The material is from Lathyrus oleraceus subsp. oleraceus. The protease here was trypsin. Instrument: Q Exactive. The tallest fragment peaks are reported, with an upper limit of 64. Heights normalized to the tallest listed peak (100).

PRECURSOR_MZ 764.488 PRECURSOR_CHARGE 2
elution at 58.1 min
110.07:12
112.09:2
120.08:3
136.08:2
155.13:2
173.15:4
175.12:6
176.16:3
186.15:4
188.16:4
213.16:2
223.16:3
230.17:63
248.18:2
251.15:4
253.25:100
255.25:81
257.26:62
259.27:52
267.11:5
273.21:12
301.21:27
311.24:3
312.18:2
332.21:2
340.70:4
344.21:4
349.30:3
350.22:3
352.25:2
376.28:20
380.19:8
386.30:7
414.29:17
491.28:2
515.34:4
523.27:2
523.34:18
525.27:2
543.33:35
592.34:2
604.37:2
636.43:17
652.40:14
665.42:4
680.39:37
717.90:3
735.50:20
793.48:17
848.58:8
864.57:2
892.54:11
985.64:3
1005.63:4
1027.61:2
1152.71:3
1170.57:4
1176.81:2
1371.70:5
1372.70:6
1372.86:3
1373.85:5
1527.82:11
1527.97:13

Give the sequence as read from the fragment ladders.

For the precursor at m/z 764.488 in charge state 2+, the neutral mass is 1526.961 Da.

y series, reading in from the C-terminus, initial value water plus a proton (19.018):
y1 376.28: +357.26 = K(+229.16)
y2 523.34: +147.06 = F
y3 636.43: +113.09 = L/I
y4 735.50: +99.07 = V
y5 848.58: +113.08 = L/I
y6 985.64: +137.06 = H
Step from the final y ion to the whole peptide (MH+): 542.33 = a stretch that the mass alone does not identify

b series, N-terminal residue first, counted from a proton (1.007):
b1 301.21: +300.20 = A with the terminal +229.16
b2 414.29: +113.08 = L/I
b3 543.33: +129.04 = E
b4 680.39: +137.06 = H
b5 793.48: +113.09 = L/I
b6 892.54: +99.06 = V
b7 1005.63: +113.09 = L/I
b8 1152.71: +147.08 = F
Whole peptide (MH+, less water) minus the last b ion: 357.25 = K(+229.16)

The peptide (+229.16)-AIEHIVLFK(+229.16) is the match, with a theoretical mass of 1526.959 Da. The ladders do not distinguish L from I.

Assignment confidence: 0.99
Annotated peaks:
mz,ion
110.07,imm(H)
120.08,imm(F)
230.17,tag ion
273.21,a1
301.21,b1
340.70,b4++
350.22,int(HIV)
376.28,y1
380.19,int(IEH)
386.30,a2
414.29,b2
515.34,a3
523.34,y2
543.33,b3
636.43,y3
652.40,a4
680.39,b4
735.50,y4
793.48,b5
848.58,y5
892.54,b6
985.64,y6
1005.63,b7
1152.71,b8
1527.97,prec